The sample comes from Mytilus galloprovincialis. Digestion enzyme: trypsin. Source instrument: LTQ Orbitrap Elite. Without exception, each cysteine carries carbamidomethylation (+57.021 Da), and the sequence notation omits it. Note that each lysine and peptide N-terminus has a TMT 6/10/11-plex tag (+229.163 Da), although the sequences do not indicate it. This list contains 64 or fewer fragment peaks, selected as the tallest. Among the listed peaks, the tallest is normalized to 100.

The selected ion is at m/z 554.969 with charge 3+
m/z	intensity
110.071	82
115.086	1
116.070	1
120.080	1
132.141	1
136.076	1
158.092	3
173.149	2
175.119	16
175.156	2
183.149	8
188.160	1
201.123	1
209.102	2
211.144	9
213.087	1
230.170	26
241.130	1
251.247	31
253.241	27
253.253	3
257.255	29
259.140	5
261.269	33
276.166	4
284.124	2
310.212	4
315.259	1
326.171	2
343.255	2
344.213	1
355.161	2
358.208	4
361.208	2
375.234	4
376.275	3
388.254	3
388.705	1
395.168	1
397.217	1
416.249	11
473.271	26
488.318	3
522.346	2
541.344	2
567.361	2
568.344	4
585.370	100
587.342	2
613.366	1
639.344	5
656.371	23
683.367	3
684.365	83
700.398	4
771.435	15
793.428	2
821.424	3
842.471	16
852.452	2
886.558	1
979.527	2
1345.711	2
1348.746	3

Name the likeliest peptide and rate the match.
WGPNHAADPIVTR, confident, 99%

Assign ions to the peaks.
175.119 (y1+), 276.166 (y2+), 375.234 (y3+), 488.318 (y4+), 585.370 (y5+), 700.398 (y6+), 771.435 (y7+), 842.471 (y8+), 979.527 (y9+), 416.249 (b1+), 473.271 (b2+), 684.365 (b4+), 821.424 (b5+), 158.092 (y1-NH3+), 259.140 (y2-NH3+), 358.208 (y3-NH3+), 567.361 (y5-H2O+), 568.344 (y5-NH3+), 683.367 (y6-NH3+), 388.254 (a1+), 656.371 (a4+), 793.428 (a5+), 183.149 (int(PI-CO)), 201.123 (int(VT)), 209.102 (int(HA)), 211.144 (int(PI)), 213.087 (int(DP)), 284.124 (int(ADP)), 310.212 (int(PIV)), 326.171 (int(DPI)), 355.161 (int(AADP)), 395.168 (int(HAAD)), 110.071 (Imm-H), 230.170 (cleaved tag)

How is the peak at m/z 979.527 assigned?
m/z 979.527 is identified as y9+, representing the last 9 residues (HAADPIVTR), charge 1+.

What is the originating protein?
ADP-ribose pyrophosphatase (MGAL_10B033370, A0A8B6BNP6), residues 170 to 182.

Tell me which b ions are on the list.
b1, b2, b4 and b5.